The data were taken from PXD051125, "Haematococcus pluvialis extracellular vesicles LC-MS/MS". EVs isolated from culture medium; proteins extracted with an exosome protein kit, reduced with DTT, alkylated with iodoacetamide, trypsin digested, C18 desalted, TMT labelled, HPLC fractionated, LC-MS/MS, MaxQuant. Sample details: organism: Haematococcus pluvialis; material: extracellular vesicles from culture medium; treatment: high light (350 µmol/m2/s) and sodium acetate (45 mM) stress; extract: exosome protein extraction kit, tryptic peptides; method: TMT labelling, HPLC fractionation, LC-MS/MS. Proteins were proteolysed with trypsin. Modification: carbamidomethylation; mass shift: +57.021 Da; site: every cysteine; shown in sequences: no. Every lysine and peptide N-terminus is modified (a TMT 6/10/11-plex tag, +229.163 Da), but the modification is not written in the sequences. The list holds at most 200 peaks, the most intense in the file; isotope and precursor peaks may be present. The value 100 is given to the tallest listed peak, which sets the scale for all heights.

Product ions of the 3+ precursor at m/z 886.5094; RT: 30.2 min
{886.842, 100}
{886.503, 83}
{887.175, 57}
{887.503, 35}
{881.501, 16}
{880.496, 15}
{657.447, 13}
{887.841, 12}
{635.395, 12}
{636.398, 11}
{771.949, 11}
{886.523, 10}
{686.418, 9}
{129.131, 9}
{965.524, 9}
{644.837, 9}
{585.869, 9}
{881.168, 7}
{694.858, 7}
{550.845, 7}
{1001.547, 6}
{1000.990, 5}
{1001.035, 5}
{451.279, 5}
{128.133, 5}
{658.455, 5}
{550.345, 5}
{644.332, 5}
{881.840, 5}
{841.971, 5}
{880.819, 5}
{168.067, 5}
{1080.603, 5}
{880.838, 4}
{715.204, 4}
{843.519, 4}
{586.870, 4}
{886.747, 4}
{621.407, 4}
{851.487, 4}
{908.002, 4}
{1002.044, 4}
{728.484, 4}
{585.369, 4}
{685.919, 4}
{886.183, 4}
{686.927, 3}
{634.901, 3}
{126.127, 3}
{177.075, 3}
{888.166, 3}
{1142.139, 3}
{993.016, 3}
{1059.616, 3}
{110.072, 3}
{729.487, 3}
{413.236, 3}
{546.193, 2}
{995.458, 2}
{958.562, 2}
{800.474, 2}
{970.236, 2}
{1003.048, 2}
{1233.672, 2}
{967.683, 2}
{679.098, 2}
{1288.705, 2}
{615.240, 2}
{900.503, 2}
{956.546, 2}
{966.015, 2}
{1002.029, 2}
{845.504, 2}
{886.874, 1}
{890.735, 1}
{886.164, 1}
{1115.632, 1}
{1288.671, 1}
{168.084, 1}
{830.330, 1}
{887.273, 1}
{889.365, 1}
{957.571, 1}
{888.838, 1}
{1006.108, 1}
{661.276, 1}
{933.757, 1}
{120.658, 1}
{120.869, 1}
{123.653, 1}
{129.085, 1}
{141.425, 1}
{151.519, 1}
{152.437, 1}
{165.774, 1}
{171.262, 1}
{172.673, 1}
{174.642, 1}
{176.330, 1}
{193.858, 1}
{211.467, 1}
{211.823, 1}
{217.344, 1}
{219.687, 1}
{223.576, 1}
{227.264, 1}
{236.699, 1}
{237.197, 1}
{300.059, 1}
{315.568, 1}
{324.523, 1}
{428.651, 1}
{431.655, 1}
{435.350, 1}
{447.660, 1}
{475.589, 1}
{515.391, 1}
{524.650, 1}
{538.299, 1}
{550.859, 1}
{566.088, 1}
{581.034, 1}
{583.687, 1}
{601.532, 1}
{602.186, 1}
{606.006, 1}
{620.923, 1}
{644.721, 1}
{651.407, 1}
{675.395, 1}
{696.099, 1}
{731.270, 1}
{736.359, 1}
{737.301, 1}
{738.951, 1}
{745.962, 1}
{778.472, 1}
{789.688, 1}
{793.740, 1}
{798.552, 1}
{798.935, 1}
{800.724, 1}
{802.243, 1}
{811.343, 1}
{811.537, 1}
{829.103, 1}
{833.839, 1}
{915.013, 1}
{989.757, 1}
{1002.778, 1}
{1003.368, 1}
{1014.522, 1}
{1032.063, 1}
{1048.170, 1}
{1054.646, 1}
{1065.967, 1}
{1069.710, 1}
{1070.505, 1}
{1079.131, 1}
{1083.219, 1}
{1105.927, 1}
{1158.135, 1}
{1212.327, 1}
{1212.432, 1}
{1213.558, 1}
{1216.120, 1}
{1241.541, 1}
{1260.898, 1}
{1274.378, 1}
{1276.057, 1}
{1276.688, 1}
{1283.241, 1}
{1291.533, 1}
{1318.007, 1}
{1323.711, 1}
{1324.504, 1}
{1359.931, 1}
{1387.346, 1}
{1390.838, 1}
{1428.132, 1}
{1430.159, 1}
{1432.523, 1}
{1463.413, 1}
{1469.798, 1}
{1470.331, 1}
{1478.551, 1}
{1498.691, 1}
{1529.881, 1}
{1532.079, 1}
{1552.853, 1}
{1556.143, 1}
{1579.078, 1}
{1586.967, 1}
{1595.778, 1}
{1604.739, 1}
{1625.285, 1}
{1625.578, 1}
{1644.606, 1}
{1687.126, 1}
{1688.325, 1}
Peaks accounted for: 886.842: parent^3 isotope, 886.503: parent^3, 887.175: parent^3 2nd isotope, 887.503: parent^3 3rd isotope, 881.501: parent-H2O^3 3rd isotope, 880.496: parent-H2O^3, 657.447: y4, 635.395: b8^2, 771.949: b11^2, 129.131: reporter ion, 965.524: b15^2, 585.869: b7^2, 881.168: parent-H2O^3 2nd isotope, 694.858: y12^2, 1001.035: b16^2, 451.279: b4^2, 128.133: reporter ion, 658.455: y4 isotope, 550.345: b6^2, 644.332: y11^2, 841.971: b13-H2O^2, 880.819: parent-NH3^3, 880.838: parent-H2O^3 isotope, 843.519: y6, 908.002: b14^2, 728.484: y5, 685.919: b9^2, 126.127: reporter ion, 729.487: y5 isotope, 800.474: b12^2, 1115.632: y9, 957.571: y7, 1469.798: y13-H2O
Match: KQGEVVAVTGDGTNDAPALK
Reliability: 0.99
Modifications: only the fixed ones
Theoretical neutral mass: 2656.5004 Da
Mass error: +2.2 ppm
Explained intensity: 67%
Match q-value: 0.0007